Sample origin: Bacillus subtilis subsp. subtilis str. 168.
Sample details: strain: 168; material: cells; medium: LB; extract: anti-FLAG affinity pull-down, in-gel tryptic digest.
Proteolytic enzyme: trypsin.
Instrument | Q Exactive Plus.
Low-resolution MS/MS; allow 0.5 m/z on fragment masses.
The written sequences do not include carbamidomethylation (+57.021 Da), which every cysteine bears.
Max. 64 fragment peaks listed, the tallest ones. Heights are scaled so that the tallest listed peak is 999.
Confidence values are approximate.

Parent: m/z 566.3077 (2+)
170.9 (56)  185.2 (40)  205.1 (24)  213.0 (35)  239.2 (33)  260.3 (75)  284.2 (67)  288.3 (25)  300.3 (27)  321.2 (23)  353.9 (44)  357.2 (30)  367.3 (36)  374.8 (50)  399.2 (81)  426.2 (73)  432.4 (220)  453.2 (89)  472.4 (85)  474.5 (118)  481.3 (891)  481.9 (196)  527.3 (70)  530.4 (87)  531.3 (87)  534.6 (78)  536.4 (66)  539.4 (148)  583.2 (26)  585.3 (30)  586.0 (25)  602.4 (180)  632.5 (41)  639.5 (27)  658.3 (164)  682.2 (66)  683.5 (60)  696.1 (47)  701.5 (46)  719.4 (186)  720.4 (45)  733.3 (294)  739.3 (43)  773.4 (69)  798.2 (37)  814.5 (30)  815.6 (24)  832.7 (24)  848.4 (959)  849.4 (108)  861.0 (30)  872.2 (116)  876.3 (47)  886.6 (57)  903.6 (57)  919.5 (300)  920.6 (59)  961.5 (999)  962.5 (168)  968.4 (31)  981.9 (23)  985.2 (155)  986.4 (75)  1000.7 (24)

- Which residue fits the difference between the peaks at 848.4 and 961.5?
  The gap amounts to 113.1; the matching residue is leucine or isoleucine (L/I) at residue mass 113.1.

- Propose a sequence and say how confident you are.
  AVIDMQDVLK
Probability: 0.99
Not ruled out: nothing close

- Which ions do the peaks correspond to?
  y8: 961.5
y7: 848.4
y8++: 481.3
y6: 733.3
y5: 602.4
y8 13C: 962.5
b6: 658.3
y4: 474.5
b8: 872.2
y7 13C: 849.4
b5: 530.4
y8-H2O++: 472.4
b4: 399.2
y2: 260.3
b7: 773.4
b3: 284.2
b9-NH3: 968.4
y5-NH3: 585.3

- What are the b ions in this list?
  b3, b4, b5, b6, b7 and b8.

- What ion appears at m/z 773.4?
  The ion b7 accounts for m/z 773.4: the first 7 residues (AVIDMQD), charge 1+.

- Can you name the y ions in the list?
  y2, y4, y5, y6, y7 and y8.

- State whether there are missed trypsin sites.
  No missed cleavages.